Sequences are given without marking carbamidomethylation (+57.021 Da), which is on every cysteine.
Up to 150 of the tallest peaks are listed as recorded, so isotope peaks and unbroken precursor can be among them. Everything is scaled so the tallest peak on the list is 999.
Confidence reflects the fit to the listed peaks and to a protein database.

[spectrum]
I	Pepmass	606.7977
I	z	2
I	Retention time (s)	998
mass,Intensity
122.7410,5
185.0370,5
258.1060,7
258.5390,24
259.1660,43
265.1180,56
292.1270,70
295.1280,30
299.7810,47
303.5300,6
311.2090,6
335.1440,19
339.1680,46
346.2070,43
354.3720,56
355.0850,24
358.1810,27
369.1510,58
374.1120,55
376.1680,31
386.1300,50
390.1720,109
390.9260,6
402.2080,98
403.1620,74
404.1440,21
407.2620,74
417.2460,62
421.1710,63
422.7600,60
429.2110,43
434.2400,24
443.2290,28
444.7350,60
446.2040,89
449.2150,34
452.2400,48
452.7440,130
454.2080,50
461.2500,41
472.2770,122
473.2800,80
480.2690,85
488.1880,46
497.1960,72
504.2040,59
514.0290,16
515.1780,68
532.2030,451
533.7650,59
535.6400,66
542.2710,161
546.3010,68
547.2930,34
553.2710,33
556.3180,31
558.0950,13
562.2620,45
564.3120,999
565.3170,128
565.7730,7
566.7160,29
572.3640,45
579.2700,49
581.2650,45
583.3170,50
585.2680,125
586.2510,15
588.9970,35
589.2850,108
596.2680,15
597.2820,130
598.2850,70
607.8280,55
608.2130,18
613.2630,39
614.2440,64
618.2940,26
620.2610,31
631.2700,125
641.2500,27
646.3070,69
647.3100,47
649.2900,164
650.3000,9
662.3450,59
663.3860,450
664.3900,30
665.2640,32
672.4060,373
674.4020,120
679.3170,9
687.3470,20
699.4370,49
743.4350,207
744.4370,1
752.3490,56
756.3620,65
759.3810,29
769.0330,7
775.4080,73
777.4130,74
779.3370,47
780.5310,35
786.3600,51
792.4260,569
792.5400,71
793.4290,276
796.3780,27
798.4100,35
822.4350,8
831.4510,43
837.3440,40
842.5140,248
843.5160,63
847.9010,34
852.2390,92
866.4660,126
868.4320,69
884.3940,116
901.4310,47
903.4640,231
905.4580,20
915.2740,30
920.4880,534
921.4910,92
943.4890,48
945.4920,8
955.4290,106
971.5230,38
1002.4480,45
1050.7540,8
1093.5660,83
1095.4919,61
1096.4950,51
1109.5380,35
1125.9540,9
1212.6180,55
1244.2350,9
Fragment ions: y3 +AQK (346.2070), y4 +A (417.2460), y5 +F (564.3120), y6 +V (663.3860), y7 +E (792.4260), y8 +Q (920.4880), y9++ +Y (542.2710), b3 +EYQ (421.1710), b5 +EV (649.2900), y5-NH3 (547.2930), y7-NH3 (775.4080), y8-NH3 (903.4640), y8-NH3++ (452.2400), y9-NH3++ (533.7650), b3-H2O (403.1620), b3-NH3 (404.1440), b4-H2O (532.2030), b5-H2O (631.2700), b6-NH3 (779.3370), a2 (265.1180), internal YQ (292.1270), y5 M+1 (565.3170), y6 M+1 (664.3900), y7 M+1 (793.4290), y8 M+1 (921.4910)
Best hit: EYQEVFAAQK (very high)
Theoretical neutral mass: 1211.5823 Da
Error: -1.2 ppm
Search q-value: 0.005
Measured neutral mass: 1211.581 Da
Stretches of unproven order: A8-K10

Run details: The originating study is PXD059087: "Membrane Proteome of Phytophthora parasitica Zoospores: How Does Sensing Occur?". Taxon: Phytophthora nicotianae. Experimental condition: material: zoospore cell body membrane fraction; time: zoospore stage; medium: V8 liquid medium, then 2% water agar for 7 days, zoospores released in water; extract: membrane-enriched (Mem-PER), SDS-PAGE gel band in-gel tryptic digest. Enzyme: trypsin. Acquisition instrument: timsTOF Pro.